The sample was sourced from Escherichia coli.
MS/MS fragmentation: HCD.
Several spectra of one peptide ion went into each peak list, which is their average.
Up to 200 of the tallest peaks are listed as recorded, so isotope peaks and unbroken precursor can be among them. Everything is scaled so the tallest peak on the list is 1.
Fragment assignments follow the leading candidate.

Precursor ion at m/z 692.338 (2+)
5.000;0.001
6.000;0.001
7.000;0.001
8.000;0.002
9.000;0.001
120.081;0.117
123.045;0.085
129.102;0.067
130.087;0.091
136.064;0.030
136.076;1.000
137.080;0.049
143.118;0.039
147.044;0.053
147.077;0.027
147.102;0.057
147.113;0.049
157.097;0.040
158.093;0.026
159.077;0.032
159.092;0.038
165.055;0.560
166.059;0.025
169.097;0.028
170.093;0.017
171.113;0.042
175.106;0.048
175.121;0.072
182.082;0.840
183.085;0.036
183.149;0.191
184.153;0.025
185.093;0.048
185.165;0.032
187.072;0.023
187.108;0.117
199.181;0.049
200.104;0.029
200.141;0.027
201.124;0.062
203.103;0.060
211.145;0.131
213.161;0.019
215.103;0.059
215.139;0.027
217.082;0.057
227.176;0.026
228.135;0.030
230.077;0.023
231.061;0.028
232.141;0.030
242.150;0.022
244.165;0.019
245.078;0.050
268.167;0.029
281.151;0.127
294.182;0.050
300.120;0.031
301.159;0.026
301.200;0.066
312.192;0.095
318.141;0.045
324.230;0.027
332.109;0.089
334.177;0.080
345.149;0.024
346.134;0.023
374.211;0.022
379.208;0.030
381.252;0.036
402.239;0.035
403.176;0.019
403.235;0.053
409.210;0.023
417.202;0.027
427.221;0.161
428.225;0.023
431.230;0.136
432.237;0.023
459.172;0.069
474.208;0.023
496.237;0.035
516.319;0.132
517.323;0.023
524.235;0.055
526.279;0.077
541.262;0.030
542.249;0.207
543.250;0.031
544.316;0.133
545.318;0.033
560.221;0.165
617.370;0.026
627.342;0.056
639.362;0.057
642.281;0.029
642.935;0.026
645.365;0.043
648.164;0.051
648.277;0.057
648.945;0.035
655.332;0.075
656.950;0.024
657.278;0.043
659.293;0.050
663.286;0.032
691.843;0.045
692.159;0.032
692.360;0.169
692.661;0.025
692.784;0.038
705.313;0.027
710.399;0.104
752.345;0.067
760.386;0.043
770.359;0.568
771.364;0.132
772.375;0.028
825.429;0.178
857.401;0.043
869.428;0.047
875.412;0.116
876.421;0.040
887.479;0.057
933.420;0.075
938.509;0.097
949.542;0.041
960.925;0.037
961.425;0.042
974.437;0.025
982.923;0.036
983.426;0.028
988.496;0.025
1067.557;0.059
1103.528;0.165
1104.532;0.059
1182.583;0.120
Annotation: 182.082: y1+, 281.151: y2+, 171.113: b2+, 334.177: b3+, 431.230: b4+, 544.316: b5+, 645.365: b6+, 760.386: b7+, 875.412: b8+, 988.496: b9+, 1103.528: b10+, 857.401: b8-H2O+, 143.118: a2+, 403.235: a4+, 516.319: a5+, 617.370: a6+, 294.182: internal PIT-H2O, 312.192: internal PIT, 318.141: internal GYP, 332.109: internal TDD, 374.211: internal YPI, 427.221: internal PITD, 459.172: internal DDLD, 542.249: internal PITDD, 655.332: internal PITDDL, 136.076: imm Y, 137.080: imm Y isotope, 183.085: y1+ isotope, 428.225: internal PITD isotope, 432.237: b4+ isotope, 517.323: a5+ isotope, 543.250: internal PITDD isotope, 545.318: b5+ isotope, 876.421: b8+ isotope, 1104.532: b10+ isotope
Leading candidate: LGYPITDDLDVY (confidence 0.99)
Molecular formula: C64H94N12O22; Calculated monoisotopic mass: 1382.6606 Da; Order taken from the database: L1-G2